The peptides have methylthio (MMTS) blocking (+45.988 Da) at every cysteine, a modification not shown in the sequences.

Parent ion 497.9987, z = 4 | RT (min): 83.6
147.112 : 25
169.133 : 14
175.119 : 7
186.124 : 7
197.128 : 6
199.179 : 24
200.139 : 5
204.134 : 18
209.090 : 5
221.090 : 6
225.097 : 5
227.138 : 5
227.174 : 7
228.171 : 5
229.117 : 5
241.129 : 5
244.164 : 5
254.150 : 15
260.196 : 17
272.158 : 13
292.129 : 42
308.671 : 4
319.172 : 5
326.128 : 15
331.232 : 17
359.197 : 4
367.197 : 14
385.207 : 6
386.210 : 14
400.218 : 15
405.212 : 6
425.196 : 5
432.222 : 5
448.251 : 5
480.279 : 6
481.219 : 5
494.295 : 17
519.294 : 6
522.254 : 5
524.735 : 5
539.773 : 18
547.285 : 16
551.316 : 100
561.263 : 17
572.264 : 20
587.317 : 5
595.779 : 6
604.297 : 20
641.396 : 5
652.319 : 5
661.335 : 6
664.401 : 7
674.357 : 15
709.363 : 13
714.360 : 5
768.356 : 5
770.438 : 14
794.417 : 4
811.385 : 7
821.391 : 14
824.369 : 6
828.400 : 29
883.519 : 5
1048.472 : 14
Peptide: MGHVFPLETRPYNQGSR, confident
Error: -1.5 ppm
Matched intensity: 17%
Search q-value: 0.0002
Source protein: Methylthioribose-1-phosphate isomerase (MRI1, Q06489)
Annotation: 175.119 -> y1 | 319.172 -> y3 | 821.391 -> y7 | 539.773 -> y9^2+ | 604.297 -> y10^2+ | 709.363 -> y12^2+ | 326.128 -> b3 | 425.196 -> b4 | 572.264 -> b5 | 595.779 -> y10-NH3^2+ | 652.319 -> y11-NH3^2+
Apparently also in the isolation window: VKVEEENIGYALK (3+, m/z 497.94): 147.112 -> y1 | 228.171 -> b2 | 260.196 -> y2 | 331.232 -> y3 | 494.295 -> y4 | 551.316 -> y5 | 664.401 -> y6

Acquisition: The biological material was derived from Saccharomyces cerevisiae. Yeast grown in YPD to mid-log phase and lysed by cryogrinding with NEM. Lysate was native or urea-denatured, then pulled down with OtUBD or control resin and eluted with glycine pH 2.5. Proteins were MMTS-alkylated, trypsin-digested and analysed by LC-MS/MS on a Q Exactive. Recorded for this sample: material: whole cell lysate, affinity pulldown eluate; medium: YPD; time: mid-exponential phase. Protease used: trypsin. The mass spectrometer used for acquisition was Q Exactive.